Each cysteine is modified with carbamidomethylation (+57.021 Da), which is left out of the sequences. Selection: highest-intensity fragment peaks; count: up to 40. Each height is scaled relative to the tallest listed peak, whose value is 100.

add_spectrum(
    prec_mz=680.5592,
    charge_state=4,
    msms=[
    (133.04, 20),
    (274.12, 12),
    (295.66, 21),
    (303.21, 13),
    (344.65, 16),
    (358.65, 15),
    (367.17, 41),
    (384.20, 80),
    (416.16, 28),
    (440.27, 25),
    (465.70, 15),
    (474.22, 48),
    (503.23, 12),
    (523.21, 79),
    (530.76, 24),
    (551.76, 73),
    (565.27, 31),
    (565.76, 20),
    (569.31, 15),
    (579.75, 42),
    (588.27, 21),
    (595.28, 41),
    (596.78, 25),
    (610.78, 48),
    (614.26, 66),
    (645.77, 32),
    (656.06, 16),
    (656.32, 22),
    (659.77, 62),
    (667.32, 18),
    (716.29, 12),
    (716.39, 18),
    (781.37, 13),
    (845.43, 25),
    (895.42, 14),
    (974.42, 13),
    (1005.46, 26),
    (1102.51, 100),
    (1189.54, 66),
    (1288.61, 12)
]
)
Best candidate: RSAS[Phospho]PHDVDLCLVSPCEFEHRK [likely]; else RS[Phospho]ASPHDVDLCLVSPCEFEHRK [unlikely]
Positional isomers that this scan does not fully resolve.
Protein's organism: Homo sapiens; Measured neutral mass: 2718.208 Da
Assignments (top candidate): 303.21 is y2, 440.27 is y3, 569.31 is y4, 716.39 is y5, 845.43 is y6, 1005.46 is y7, 503.23 is y7^2, 1102.51 is y8, 551.76 is y8^2, 1189.54 is y9, 595.28 is y9^2, 1288.61 is y10, 781.37 is y12^2, 895.42 is y14^2, 716.29 is b6, 358.65 is b6^2, 416.16 is b7^2, 465.70 is b8^2, 523.21 is b9^2, 579.75 is b10^2, 659.77 is b11^2, 384.20 is b4-98, 367.17 is b7-98^2, 474.22 is b9-98^2, 530.76 is b10-98^2, 610.78 is b11-98^2, 667.32 is b12-98^2, 656.06 is precursor-98^4, 274.12 is int. LC, 133.04 is imm C(cam), 656.32 is precursor-98^4+i

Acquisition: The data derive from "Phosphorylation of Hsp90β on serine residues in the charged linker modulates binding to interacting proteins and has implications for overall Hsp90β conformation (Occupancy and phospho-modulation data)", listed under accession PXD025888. organism=Homo sapiens. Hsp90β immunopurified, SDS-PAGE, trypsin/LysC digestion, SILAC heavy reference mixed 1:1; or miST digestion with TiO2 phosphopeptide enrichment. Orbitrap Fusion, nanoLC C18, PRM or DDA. These spectra were measured on Orbitrap Fusion.